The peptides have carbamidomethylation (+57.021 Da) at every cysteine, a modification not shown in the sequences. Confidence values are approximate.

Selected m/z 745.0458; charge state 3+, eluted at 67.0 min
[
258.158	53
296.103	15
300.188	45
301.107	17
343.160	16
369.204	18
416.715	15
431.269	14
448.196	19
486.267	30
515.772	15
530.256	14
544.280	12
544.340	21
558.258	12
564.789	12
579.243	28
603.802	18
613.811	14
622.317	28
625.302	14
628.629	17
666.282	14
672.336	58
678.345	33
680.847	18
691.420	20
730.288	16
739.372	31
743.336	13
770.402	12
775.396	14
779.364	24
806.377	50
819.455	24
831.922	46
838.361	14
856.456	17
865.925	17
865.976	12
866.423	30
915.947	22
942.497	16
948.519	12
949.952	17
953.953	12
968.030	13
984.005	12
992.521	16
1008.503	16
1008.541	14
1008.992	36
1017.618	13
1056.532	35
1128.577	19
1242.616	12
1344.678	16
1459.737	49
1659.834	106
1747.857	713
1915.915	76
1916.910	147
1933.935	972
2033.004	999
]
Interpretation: TVVWSNSVRPTSLNLMDEGK
Certainty: highly likely
Elemental formula: C96H157N27O32S
Precursor mass error: -2.4 ppm
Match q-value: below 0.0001
Protein match: Low-density lipoprotein receptor-related protein 2-like isoform X2 (LOC113072713, A0A6P6MYQ4)
Position in protein: 1022-1041
Observed mass: 2232.116 Da
Matched peaks: 300.188: b3; 448.196: y4; 486.267: b4; 579.243: y5; 672.336: y12-17^2; 680.847: y12^2; 739.372: parent-17^3; 806.377: y7; 865.925: y16-17^2; 866.423: y16-17^2 13C; 1008.503: y18-17^2; 1459.737: y13; 1747.857: y16; 1915.915: y17-18; 1916.910: y17-17; 1933.935: y17; 2033.004: y18

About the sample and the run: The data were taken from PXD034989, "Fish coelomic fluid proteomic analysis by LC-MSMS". Peptides were produced with trypsin as the protease. MS/MS acquired on timsTOF Pro.